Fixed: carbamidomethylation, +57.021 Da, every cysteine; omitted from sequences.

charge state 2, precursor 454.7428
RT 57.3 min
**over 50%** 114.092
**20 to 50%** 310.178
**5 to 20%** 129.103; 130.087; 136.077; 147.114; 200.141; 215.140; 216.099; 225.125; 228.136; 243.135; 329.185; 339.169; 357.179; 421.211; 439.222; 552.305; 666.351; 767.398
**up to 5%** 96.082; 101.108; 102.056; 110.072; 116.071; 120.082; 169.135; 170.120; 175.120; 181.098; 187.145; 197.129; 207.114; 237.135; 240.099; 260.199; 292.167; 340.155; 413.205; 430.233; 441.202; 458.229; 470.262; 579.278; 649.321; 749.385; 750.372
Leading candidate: [Acetyl]-VTNLEYK
Est. probability: 85%
Mods: acetylation on the N-terminus
Formula: C41H65N9O14
Calculated mass: 907.4651 Da
Bonds covered: 6 of 6
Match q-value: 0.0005
Marked peaks: 101.11 [immonium K], 102.06 [immonium E], 114.09 [a1], 129.10 [y1-H2O], 130.09 [y1-NH3], 136.08 [immonium Y], 147.11 [y1], 200.14 [int NL-CO], 215.14 [a2], 216.10 [int TN], 225.13 [b2-H2O], 228.14 [int NL], 243.14 [b2], 292.17 [y2-H2O], 310.18 [y2], 329.19 [a3], 339.17 [b3-H2O], 340.16 [b3-NH3], 357.18 [b3], 421.21 [y3-H2O], 439.22 [y3], 458.23 [int TNLE], 470.26 [b4], 552.31 [y4], 649.32 [y5-NH3], 666.35 [y5], 749.39 [y6-H2O], 750.37 [y6-NH3], 767.40 [y6]

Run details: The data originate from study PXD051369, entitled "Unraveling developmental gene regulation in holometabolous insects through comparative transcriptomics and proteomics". In terms of species, the sample is from Bombyx mori. Sample conditions: material: whole animal; time: egg, freshly laid (white); stage: egg. Proteolytic enzyme: trypsin. Setup: Orbitrap Exploris 480, HCD.